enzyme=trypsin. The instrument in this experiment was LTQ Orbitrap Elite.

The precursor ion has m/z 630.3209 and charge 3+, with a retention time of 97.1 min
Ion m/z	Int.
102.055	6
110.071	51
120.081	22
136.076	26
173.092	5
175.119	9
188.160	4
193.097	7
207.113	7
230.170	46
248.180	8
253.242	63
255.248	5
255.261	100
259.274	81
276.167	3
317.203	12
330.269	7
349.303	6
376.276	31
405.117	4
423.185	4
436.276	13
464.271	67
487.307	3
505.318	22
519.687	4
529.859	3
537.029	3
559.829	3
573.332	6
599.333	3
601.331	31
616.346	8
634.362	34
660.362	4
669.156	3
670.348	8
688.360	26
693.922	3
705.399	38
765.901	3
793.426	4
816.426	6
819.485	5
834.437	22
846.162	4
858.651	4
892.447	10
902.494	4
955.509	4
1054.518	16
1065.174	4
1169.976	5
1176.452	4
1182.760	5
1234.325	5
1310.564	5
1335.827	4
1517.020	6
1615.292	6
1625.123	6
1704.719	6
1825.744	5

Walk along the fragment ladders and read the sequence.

Charge 3+ and m/z 630.3209 put the neutral mass of the precursor at 1887.941 Da.

y fragments, read from the C-terminus, starting with one water and one proton (19.018):
y1 376.276: +357.258 = K(+229.16)
y2 505.318: +129.042 = E
y3 634.362: +129.044 = E
y4 705.399: +71.037 = A
y5 834.437: +129.038 = E
y7 1054.518: +220.081 = a gap (could be G + Y, in either order)
What remains between the final y ion and the whole peptide (MH+)? 834.43 = a stretch of undetermined residues

b series read N-terminus first; origin at a proton (1.007):
b1 317.203: +316.196 = S with the terminal +229.16
b2 464.271: +147.068 = F
b3 601.331: +137.060 = H
b4 688.360: +87.029 = S
b6 892.447: +204.087 = a gap (could be F + G, in either order)

From b 688.360, y 1054.518 and the neutral mass: 147.08 = F
From b 892.447, y 1054.518 and the neutral mass: 57.01 = G
From b 892.447, y 834.437 and the neutral mass: 163.07 = Y

Spectrum assigned to (tmt)-SFHSFGYEAEEK(tmt) (calc. 1887.941 Da).

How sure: 0.99
Ion assignments:
| m/z | ion |
|---|---|
| 376.276 | y1 |
| 505.318 | y2 |
| 634.362 | y3 |
| 705.399 | y4 |
| 834.437 | y5 |
| 1054.518 | y7 |
| 317.203 | b1 |
| 464.271 | b2 |
| 601.331 | b3 |
| 688.360 | b4 |
| 892.447 | b6 |
| 487.307 | y2-H2O |
| 616.346 | y3-H2O |
| 816.426 | y5-H2O |
| 670.348 | b4-H2O |
| 436.276 | a2 |
| 573.332 | a3 |
| 660.362 | a4 |
| 102.055 | E immonium |
| 110.071 | H immonium |
| 120.081 | F immonium |
| 136.076 | Y immonium |
| 230.170 | intact tag |